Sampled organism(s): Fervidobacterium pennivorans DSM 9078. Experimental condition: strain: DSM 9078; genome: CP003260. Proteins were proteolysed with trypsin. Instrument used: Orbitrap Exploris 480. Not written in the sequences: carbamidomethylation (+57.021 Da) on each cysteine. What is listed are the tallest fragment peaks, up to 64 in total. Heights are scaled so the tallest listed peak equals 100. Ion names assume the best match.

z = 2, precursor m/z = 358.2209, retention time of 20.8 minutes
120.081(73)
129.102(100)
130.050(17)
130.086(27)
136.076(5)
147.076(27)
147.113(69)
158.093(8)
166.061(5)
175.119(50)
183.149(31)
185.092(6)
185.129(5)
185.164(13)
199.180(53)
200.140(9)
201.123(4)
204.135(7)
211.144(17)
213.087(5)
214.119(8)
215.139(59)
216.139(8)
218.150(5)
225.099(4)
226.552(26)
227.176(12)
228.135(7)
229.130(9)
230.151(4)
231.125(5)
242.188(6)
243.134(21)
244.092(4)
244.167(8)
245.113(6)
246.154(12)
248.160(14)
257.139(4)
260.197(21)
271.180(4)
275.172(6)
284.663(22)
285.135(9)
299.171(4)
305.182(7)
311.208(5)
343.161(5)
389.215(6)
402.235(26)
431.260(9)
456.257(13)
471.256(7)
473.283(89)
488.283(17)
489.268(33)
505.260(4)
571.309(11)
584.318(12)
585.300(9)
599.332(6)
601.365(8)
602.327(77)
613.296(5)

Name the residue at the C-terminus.
Lysine [K].

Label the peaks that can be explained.
y1-H2O = 129.102, y1-NH3 = 130.086, y1 = 147.113, a2 = 199.180, b2 = 227.176, y2-H2O = 230.151, y2 = 248.160, y3 = 305.182, internal SPGT = 343.161, y4 = 402.235, y5-H2O = 471.256, y5 = 489.268

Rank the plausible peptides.
  LLSPGTK | probable, 95%

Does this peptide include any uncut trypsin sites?
No, none.

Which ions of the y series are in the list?
y1, y2, y3, y4 and y5.